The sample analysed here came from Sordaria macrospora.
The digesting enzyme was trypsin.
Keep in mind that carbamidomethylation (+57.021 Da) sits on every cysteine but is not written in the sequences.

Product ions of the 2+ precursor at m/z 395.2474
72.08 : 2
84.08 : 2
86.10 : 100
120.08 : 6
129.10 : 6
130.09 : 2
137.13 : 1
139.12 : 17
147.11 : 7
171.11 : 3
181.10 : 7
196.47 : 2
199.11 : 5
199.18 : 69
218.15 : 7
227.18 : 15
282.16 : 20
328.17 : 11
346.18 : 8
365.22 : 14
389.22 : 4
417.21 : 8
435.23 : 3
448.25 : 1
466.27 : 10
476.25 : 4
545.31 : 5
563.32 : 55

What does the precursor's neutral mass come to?
788.480 Da, obtained as 2 × (m/z − 1.00728).

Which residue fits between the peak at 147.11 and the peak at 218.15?
gap=71.04; residue=alanine (A); residue mass=71.04

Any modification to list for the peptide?
None to report.

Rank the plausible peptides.
ILPTFAK
Reliability: almost certain
Other contenders: none

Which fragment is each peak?
147.11 is y1 | 218.15 is y2 | 365.22 is y3 | 466.27 is y4 | 563.32 is y5 | 282.16 is y5(2+) | 227.18 is b2 | 129.10 is y1-H2O | 130.09 is y1-NH3 | 448.25 is y4-H2O | 545.31 is y5-H2O | 199.18 is a2 | 171.11 is PT-CO internal | 181.10 is PT-H2O internal | 199.11 is PT internal | 328.17 is PTF-H2O internal | 346.18 is PTF internal | 417.21 is PTFA internal | 84.08 is imm K-NH3 | 86.10 is imm L/I | 120.08 is imm F

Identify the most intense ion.
mz=86.10; ion=imm L/I; description=the immonium ion of leucine or isoleucine

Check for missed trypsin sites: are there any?
Missed cleavages: none.

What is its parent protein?
PABS domain-containing protein (SMACR_06606, A0A8S8ZQ55), residues 281 to 287.